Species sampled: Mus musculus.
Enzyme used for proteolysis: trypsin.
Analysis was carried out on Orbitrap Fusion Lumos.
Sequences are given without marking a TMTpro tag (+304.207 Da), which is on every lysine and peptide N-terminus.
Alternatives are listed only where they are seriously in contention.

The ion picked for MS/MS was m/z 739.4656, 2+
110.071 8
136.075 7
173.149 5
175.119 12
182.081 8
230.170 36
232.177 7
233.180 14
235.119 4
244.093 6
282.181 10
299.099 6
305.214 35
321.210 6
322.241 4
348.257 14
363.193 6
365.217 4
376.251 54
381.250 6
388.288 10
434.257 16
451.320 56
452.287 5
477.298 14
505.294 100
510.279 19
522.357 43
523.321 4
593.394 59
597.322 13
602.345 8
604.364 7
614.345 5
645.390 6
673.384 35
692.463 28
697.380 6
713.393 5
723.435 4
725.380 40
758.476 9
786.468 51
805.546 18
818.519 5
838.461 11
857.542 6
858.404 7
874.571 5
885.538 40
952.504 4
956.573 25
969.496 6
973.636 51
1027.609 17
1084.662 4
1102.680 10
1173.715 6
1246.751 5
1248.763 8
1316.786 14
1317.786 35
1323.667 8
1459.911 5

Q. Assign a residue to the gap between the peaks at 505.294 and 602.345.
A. The separation is 97.051, consistent with proline (P) at residue mass 97.053.

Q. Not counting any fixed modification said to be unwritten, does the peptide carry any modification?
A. No.

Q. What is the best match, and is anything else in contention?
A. AEPALVAAK
Certainty: near certain
Competing matches: none in contention

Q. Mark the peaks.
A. {"b2": 505.294, "y3": 593.394, "y1": 451.320, "b1": 376.251, "b5": 786.468, "y7": 973.636, "y2": 522.357, "b6": 885.538, "intact tag": 305.214, "b4": 673.384, "y4": 692.463, "b7": 956.573, "y5": 805.546, "b8": 1027.609, "a1": 348.257, "a2": 477.298, "internal PAL": 282.181, "y8": 1102.680, "a5": 758.476, "b3": 602.345, "a4": 645.390, "internal PALV": 381.250, "a6": 857.542, "internal PALVA": 452.287, "y8-18": 1084.662, "internal PALVAA": 523.321}

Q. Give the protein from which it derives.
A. Dynein axonemal heavy chain 11 (Dnah11, E9Q7N9), residues 3155 to 3163.

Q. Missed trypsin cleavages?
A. No site was missed.

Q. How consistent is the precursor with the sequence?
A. m/z calculated: 739.4653. Resulting error: +0.4 ppm.